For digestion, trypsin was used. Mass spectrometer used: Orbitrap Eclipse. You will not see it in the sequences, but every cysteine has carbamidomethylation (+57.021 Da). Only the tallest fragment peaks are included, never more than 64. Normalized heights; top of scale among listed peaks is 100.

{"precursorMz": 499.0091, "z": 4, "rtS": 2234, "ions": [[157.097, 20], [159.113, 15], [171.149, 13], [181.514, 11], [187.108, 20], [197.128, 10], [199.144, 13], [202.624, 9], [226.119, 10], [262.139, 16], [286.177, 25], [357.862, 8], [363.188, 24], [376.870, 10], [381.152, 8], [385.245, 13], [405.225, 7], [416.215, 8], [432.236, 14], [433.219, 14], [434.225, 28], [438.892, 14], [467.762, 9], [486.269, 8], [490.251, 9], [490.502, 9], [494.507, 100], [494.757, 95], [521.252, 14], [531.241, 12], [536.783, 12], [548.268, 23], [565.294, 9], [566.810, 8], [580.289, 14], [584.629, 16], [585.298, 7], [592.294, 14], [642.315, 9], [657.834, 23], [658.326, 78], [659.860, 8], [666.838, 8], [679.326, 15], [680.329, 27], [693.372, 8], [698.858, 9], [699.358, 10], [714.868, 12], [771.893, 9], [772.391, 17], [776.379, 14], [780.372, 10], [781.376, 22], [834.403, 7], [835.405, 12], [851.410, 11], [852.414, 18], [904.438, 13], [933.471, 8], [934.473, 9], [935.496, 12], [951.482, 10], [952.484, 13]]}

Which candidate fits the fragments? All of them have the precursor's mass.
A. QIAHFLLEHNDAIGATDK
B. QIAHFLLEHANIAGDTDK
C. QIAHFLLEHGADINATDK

C. Matches (b and y ions) = 9 for A, 8 for B and 12 for C.

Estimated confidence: 99%
Marked peaks: 494.507 -> p-H2O^4+ | 494.757 -> p-NH3^4+ | 658.326 -> b12-NH3^2+ | 434.225 -> y4 | 363.188 -> y3 | 548.268 -> y5 | 657.834 -> b12-H2O^2+ | 772.391 -> y14^2+ | 262.139 -> y2 | 584.629 -> y16^3+ | 433.219 -> b4-NH3 | 432.236 -> b4-H2O | 580.289 -> b5-NH3 | 776.379 -> y7 | 521.252 -> y10^2+ | 904.438 -> y9 | 531.241 -> y5-NH3 | 935.496 -> b8-NH3 | 714.868 -> b13-NH3^2+ | 536.783 -> b9-NH3^2+ | 699.358 -> y13^2+ 13C | 565.294 -> b10-NH3^2+ | 698.858 -> y13^2+ | 467.762 -> b8-H2O^2+ | 771.893 -> b14-NH3^2+ | 642.315 -> y12^2+ | 693.372 -> b6-NH3 | 381.152 -> internal HGAD | 416.215 -> y4-H2O | 666.838 -> b12^2+